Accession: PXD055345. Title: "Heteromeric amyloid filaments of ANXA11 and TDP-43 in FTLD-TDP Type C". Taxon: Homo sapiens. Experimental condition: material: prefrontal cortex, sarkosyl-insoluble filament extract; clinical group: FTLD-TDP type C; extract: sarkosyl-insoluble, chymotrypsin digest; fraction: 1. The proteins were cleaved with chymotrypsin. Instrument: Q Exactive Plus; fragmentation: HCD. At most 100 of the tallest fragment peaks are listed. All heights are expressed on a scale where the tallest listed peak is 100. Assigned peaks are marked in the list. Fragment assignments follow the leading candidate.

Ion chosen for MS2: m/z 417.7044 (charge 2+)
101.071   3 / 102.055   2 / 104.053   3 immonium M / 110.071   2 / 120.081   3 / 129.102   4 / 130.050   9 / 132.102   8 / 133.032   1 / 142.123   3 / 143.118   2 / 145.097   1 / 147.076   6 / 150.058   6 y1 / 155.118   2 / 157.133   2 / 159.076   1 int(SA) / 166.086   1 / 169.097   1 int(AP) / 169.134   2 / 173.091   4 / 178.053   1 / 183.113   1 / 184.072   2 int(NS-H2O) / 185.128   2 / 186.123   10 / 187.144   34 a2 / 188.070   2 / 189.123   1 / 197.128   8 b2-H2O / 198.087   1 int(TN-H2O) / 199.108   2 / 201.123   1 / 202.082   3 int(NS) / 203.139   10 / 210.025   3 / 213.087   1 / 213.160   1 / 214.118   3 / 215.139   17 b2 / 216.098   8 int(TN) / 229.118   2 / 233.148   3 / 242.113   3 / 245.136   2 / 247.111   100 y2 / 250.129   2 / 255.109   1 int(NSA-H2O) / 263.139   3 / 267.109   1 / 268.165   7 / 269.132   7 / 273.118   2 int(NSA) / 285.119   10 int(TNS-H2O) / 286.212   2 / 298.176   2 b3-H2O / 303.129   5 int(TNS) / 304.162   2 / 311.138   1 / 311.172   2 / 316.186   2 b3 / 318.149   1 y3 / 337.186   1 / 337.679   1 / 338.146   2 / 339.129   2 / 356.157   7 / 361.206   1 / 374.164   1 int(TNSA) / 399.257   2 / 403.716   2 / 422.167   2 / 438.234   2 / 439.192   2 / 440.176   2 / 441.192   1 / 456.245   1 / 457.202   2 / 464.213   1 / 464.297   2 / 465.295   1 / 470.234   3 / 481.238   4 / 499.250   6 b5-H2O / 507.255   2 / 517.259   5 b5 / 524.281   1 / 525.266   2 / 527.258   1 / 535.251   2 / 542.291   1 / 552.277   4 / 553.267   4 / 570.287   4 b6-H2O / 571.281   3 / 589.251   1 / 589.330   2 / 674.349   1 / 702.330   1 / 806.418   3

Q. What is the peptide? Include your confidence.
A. TLTNSAPM
Match probability: 99%